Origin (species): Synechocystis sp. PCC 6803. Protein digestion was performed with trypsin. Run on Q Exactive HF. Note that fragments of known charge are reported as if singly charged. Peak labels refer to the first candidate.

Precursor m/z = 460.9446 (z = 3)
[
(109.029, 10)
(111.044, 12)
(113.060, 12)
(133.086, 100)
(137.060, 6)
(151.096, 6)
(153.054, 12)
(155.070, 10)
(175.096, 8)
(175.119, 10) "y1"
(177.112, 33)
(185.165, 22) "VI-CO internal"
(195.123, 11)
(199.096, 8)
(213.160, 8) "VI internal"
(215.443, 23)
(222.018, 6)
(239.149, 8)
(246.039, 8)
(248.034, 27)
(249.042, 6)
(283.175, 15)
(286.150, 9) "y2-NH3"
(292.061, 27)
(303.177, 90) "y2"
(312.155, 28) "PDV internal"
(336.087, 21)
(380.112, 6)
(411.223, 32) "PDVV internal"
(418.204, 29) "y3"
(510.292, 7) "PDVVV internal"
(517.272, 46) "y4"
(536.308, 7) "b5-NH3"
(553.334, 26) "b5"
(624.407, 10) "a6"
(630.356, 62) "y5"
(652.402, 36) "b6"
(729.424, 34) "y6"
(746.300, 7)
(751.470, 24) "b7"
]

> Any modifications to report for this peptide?
No, nothing to report.

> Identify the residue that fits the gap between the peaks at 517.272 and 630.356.
Gap of 113.084 observed, consistent with residue mass 113.084 for leucine or isoleucine (L/I).

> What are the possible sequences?
KLPDVVVIVDQR
Estimated confidence: 0.99

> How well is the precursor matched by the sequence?
The m/z should be 460.9452 in theory, so the error is -1.2 ppm.

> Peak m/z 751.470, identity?
Ion: b7. m/z: 751.470. Corresponds to the first 7 residues (KLPDVVV), charge 1+.

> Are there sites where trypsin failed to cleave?
1 left uncut: after K1.